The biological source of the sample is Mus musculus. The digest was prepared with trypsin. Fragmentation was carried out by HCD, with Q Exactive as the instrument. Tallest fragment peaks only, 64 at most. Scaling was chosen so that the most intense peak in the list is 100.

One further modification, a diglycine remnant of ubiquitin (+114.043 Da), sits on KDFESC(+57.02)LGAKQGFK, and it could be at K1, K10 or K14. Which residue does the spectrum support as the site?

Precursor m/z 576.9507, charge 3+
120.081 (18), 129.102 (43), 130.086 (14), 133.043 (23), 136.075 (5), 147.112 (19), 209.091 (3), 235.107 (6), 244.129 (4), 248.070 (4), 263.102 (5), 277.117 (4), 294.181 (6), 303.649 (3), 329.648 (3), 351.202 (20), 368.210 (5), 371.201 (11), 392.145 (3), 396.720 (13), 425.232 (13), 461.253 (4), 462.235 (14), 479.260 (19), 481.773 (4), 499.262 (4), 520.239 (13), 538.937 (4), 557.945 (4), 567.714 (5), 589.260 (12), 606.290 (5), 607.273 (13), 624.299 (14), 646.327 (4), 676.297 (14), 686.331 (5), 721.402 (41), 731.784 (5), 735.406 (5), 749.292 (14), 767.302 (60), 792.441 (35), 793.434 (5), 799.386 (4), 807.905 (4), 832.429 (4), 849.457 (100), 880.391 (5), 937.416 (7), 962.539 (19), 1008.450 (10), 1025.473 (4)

The site turns out to be K10: KDFESC(+57.02)LGAK(+114.04)QGFK. Looking at y1 at 147.112, y3 at 351.202 and y4 at 479.260, the match is with K10, not with K14. A modification at K10 accounts for y5 at 721.402, b6 at 767.302 and y7 at 849.457, whereas one at K1 does not.

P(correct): 99%
Explained peaks: 147.11 -> y1 +K | 294.18 -> y2 +F | 351.20 -> y3 +G | 479.26 -> y4 +Q | 721.40 -> y5 +K(+114.04) | 792.44 -> y6 +A | 396.72 -> y6++ | 849.46 -> y7 +G | 425.23 -> y7++ | 962.54 -> y8 +L | 481.77 -> y8++ | 244.13 -> b2 +KD | 520.24 -> b4 +FE | 607.27 -> b5 +S | 767.30 -> b6 +C(+57.02) | 880.39 -> b7 +L | 937.42 -> b8 +G | 1008.45 -> b9 +A | 129.10 -> y1-H2O | 130.09 -> y1-NH3 | 461.25 -> y4-H2O | 462.24 -> y4-NH3 | 832.43 -> y7-NH3 | 589.26 -> b5-H2O | 749.29 -> b6-H2O | 235.11 -> internal-DF-CO | 248.07 -> internal-SC(+57.02) | 263.10 -> internal-DF | 277.12 -> internal-FE | 371.20 -> internal-K(+114.04)Q | 392.15 -> internal-DFE | 499.26 -> internal-GAK(+114.04)Q | 120.08 -> F immonium | 133.04 -> C(cam) immonium